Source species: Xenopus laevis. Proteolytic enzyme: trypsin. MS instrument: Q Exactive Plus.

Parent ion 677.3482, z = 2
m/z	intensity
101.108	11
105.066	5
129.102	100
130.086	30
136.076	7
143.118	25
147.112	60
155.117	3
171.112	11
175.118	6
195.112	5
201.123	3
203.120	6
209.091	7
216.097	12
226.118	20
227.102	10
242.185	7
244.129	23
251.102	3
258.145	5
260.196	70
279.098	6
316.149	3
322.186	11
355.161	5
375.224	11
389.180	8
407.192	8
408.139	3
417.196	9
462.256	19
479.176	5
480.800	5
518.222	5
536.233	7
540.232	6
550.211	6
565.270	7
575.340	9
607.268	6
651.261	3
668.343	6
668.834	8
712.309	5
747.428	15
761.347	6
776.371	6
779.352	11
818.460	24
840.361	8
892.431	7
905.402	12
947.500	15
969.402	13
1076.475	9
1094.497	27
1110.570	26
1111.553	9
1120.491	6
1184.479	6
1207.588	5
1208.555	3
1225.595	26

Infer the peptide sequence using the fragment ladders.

The 2+ precursor ion, m/z 677.3482, has neutral mass 1352.682 Da.

The y-ion series, read from the C-terminus, with a start of 19.018 (water plus a proton):
y1 147.112: +128.094 = K
y2 260.196: +113.084 = L/I
y3 375.224: +115.028 = D
y4 462.256: +87.032 = S
y5 575.340: +113.084 = L/I
y7 747.428: +172.088 = perhaps A + T (order unknown)
y8 818.460: +71.032 = A
y9 947.500: +129.040 = E
y10 1110.570: +163.070 = Y
y11 1225.595: +115.025 = D
Final y -> MH+: 128.09 = K

b-ion series, N-terminus onward, starting at 1.007 (a proton):
b2 244.129: +243.122 = perhaps D + K, or R + S (order unknown)
b3 407.192: +163.063 = Y
b4 536.233: +129.041 = E
b5 607.268: +71.035 = A
b7 779.352: +172.084 = perhaps A + T (order unknown)
b8 892.431: +113.079 = L/I
b10 1094.497: +202.066 = perhaps A + M, or C + V, or D + S (order unknown)
b11 1207.588: +113.091 = L/I
Last b ion to whole peptide (MH+, less water): 128.09 = K

Result: KDYEA<gap 172.084>LSDLK, incomplete where a mass is shown. L stands for leucine or isoleucine, which have the same mass.

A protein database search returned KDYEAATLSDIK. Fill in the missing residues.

AT accounts for the 172.084 gap (calc. 172.085).
The peptide's calculated mass is 1352.682 Da.

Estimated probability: 99%
Fragment matches:
101.11,a1
129.10,y1-H2O
130.09,y1-NH3
136.08,imm(Y)
147.11,y1
201.12,internal LS
226.12,b2-H2O
227.10,b2-NH3
242.19,y2-H2O
244.13,b2
251.10,internal DY-CO
260.20,y2
279.10,internal DY
316.15,internal LSD
375.22,y3
389.18,b3-H2O
407.19,b3
408.14,internal DYE
417.20,internal TLSD
462.26,y4
479.18,internal DYEA
518.22,b4-H2O
536.23,b4
575.34,y5
607.27,b5
668.34,prec-H2O^2
668.83,prec-NH3^2
747.43,y7
761.35,b7-H2O
779.35,b7
818.46,y8
892.43,b8
947.50,y9
1076.48,b10-H2O
1094.50,b10
1110.57,y10
1207.59,b11
1208.56,y11-NH3
1225.60,y11